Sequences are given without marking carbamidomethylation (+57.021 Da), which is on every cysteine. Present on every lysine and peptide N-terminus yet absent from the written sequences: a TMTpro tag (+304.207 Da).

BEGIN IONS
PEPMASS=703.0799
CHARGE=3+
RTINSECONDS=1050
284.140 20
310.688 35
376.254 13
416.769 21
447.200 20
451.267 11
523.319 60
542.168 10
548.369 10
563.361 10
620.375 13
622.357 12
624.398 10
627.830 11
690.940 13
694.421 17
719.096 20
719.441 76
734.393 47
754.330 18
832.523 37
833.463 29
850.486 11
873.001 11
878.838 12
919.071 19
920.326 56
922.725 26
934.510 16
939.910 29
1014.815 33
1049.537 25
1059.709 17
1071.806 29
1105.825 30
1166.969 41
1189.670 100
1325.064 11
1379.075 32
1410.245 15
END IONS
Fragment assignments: 451.267 y3, 734.393 y5, 833.463 y6, 934.510 y7, 1049.537 y8, 376.254 b1, 523.319 b2, 620.375 b3, 719.441 b4, 832.523 b5, 447.200 int PWY
Top hit: AFPVLLLDTVPWYLR 99%
Mods: only the fixed ones
Formula: C98[13C]7H160N20[15N]2O23
Theoretical neutral mass: 2106.2202 Da
Explained intensity: 34%
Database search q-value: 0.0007
Protein match: GPI-anchor transamidase component PIGT (PIGT, Q969N2)
Observed mass: 2106.218 Da

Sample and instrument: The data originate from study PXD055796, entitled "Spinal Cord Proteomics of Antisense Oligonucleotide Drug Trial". Biological source: Homo sapiens. Recorded for this sample: run type: fraction series; material: spinal cord tissue; extract: high-pH reversed-phase peptide fraction; fraction: 54. Enzyme used for proteolysis: trypsin. Acquisition details: instrument Orbitrap Astral, fragmentation HCD.